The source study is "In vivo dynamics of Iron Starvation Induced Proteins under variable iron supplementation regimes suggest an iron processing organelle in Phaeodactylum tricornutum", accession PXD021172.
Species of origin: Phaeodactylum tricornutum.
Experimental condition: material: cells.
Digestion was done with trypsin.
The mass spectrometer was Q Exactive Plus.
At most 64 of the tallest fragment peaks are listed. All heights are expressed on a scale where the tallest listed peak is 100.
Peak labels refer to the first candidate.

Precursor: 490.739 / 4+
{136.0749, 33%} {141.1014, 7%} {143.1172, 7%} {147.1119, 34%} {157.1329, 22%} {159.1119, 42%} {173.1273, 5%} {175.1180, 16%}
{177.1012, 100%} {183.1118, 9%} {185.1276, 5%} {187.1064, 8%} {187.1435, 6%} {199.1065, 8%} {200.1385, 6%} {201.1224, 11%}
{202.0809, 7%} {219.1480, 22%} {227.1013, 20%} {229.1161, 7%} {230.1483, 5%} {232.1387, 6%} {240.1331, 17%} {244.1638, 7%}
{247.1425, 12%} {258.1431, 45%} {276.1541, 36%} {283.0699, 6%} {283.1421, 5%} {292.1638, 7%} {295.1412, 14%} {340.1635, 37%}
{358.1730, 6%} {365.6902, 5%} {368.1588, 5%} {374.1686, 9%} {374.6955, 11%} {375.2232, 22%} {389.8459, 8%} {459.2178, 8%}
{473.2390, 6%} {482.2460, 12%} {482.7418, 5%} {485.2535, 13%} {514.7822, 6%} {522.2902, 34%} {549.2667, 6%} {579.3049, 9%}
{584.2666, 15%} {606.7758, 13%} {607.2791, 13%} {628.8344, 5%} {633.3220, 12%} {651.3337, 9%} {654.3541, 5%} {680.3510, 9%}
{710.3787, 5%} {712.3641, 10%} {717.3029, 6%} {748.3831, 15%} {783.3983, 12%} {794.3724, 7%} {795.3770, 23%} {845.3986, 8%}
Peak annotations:
147.11	y(1)
276.15	y(2)
375.22	y(3)
522.29	y(4)
651.33	y(5)
748.38	y(6)
374.70	y(6) 2+
368.16	b(2)
549.27	b(8) 2+
606.78	b(9) 2+
258.14	y(2)-H2O
633.32	y(5)-H2O
365.69	y(6)-H2O 2+
845.40	y(7)-H2O
607.28	b(4)-H2O
177.10	a(1)
340.16	a(2)
199.11	PE-CO internal
201.12	VE-CO internal
219.15	FV-CO internal
227.10	PE internal
229.12	VE internal
230.15	TK internal
247.14	FV internal
292.16	YK internal
358.17	KND internal
374.17	PEF internal
459.22	TKND internal
473.24	PEFV internal
136.07	immonium Y
First choice: [Carbamidomethyl]-FYKEETKNDPEFVEK
Estimated confidence: likely, 70%
Measured neutral mass: 1958.927 Da